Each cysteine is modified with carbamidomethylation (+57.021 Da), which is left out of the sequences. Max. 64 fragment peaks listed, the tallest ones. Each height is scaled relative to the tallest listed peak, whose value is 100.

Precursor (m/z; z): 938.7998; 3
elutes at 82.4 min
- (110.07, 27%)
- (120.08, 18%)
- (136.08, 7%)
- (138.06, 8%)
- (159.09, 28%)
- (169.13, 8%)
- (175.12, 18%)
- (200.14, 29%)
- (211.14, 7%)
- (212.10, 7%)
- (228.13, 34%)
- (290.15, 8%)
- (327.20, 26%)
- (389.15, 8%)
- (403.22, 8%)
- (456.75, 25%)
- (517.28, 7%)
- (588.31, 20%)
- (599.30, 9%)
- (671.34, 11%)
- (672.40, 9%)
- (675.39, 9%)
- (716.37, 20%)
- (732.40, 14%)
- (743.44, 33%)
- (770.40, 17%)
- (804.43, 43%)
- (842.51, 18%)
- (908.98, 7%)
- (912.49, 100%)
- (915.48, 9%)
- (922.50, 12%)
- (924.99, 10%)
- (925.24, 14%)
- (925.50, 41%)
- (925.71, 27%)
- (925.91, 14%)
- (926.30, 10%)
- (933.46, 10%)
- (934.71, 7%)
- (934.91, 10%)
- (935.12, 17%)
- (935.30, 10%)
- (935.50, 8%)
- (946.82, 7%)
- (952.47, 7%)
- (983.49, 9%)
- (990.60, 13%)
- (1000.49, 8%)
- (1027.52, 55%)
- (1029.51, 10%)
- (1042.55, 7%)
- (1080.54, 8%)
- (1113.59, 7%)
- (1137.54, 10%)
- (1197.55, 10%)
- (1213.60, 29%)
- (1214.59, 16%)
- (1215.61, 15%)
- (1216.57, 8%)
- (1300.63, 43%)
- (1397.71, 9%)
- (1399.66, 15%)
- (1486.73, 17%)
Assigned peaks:
y1 175.12
y2 290.15
y3 403.22
y4 517.28
y5 588.31
y6 716.37
y8 912.49
y8^2 456.75
y9 1027.52
y10 1213.60
y11 1300.63
y13 1486.73
b2 228.13
b3 327.20
b6 671.34
b7 770.40
b9 1000.49
b13-18 1397.71
a2 200.14
int(SWD) 389.15
immonium W 159.09
Top candidate: NLVTDQVTENTLSVSWDPVQANIDR
Assignment confidence: near certain, 99%
Other candidates: none found
PTMs: none; Formula: C120H192N34O44; Calculated mass: 2813.3832 Da; Mass error: -2.0 ppm; Bond coverage: 16 of 24; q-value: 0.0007; Stretches of unproven order: N1-L2, T4-Q6, T8-E9, N10-L12, S13-V14, P18-V19

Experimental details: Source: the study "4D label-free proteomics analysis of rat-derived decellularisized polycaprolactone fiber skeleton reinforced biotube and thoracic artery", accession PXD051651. The sample was prepared from Rattus norvegicus. Recorded for this sample: material: decellularized polycaprolactone fiber reinforced biotube. Digestion of the proteins employed trypsin. Tandem mass spectra were obtained on Orbitrap Fusion by means of HCD fragmentation.